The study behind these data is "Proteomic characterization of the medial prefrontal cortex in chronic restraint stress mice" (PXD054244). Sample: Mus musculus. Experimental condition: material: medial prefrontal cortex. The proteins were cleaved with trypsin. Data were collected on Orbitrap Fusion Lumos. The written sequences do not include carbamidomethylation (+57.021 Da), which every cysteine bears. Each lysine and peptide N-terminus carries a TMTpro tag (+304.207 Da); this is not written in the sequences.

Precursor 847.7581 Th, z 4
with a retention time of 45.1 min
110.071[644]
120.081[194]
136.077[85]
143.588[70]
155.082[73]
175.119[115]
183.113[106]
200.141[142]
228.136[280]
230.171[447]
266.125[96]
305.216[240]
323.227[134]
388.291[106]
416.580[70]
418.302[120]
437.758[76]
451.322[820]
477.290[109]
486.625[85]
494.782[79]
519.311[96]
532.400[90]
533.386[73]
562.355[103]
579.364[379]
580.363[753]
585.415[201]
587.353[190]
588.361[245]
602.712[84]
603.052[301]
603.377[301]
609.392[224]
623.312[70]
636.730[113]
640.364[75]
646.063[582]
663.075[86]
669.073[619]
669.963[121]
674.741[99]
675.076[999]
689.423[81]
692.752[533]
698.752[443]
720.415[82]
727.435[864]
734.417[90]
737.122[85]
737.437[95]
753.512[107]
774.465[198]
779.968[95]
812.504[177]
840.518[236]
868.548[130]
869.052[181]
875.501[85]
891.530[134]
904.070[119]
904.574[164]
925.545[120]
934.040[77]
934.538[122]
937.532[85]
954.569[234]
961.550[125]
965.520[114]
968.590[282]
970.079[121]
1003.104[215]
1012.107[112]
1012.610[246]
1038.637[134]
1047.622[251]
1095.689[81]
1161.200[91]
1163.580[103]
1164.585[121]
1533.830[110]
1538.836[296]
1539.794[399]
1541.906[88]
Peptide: KKPAPATEAESALNLNLFEK (0.99)
Modified residues: only the fixed ones | Elemental formula: C129[13C]28H259N29[15N]8O43 | Explained intensity: 52% | Protein match: ATP-dependent RNA helicase DHX29 (Dhx29, Q6PGC1) | Protein positions: 325-344 | Observed mass: 3387.003 Da
Marked peaks: 120.081 immonium F; 200.141 int. LN-CO; 228.136 int. LN; 305.216 cleaved tag; 451.322 y1; 562.355 y2-H2O; 579.364 b8+++; 580.363 y2; 585.415 b2++; 603.052 b9+++; 646.063 b10+++; 675.076 b11+++; 698.752 b12+++; 727.435 y3; 753.512 b6++; 774.465 b14+++; 840.518 y4; 868.548 b8++; 869.052 b8++ 13C; 904.070 b9++; 904.574 b9++ 13C; 937.532 y5-NH3; 954.569 y5; 968.590 b10++; 1003.104 b11-H2O++; 1012.107 b11++; 1012.610 b11++ 13C; 1038.637 b12-H2O++; 1047.622 b12++; 1161.200 b14++